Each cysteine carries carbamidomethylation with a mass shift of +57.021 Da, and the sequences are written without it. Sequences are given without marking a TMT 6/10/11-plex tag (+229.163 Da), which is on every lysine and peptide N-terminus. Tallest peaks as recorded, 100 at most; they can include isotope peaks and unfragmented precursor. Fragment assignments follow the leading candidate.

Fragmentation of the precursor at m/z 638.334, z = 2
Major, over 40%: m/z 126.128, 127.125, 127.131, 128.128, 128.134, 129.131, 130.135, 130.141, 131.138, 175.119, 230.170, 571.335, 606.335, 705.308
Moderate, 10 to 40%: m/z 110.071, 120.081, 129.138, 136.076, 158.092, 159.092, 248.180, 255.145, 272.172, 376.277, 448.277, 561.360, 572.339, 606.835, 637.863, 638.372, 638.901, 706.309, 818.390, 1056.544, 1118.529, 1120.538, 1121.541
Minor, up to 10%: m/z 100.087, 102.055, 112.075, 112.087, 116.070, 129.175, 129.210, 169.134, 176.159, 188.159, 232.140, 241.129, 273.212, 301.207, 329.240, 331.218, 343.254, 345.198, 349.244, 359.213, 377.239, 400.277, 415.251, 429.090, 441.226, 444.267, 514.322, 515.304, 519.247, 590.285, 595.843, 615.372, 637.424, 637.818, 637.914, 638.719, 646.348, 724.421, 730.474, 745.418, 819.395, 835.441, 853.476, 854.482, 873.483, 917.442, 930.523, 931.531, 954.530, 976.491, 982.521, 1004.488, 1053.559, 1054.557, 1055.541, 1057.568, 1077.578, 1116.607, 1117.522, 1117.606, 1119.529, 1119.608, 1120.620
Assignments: 175.119 -> y1; 377.239 -> b1; 448.277 -> b2; 561.360 -> b3; 724.421 -> b4; 853.476 -> b5; 158.092 -> y1-NH3; 349.244 -> a1; 606.335 -> precursor-CH4SO 2+; 102.055 -> Imm-E; 112.087 -> Imm-R-NH3; 120.081 -> Imm-F; 136.076 -> Imm-Y; 230.170 -> cleaved tag; 126.128 -> reporter ion; 127.125 -> reporter ion; 127.131 -> reporter ion; 128.128 -> reporter ion; 128.134 -> reporter ion; 129.131 -> reporter ion; 129.138 -> reporter ion; 130.135 -> reporter ion; 130.141 -> reporter ion; 131.138 -> reporter ion; 606.835 -> precursor-CH4SO 2+ 13C; 854.482 -> b5 13C
Hits:
  FAIYETM(+15.99)R | very high, 99%
Modified residues: oxidation on M7
Monoisotopic mass: 1274.6532 Da
Intensity explained: 60%
Protein's organism: Rattus norvegicus
Order not shown by the fragments: T6-M7

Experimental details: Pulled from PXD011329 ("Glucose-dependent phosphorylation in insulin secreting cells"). The biological source of the sample is Rattus norvegicus. The digesting enzyme was trypsin. Acquired on LTQ Orbitrap Elite.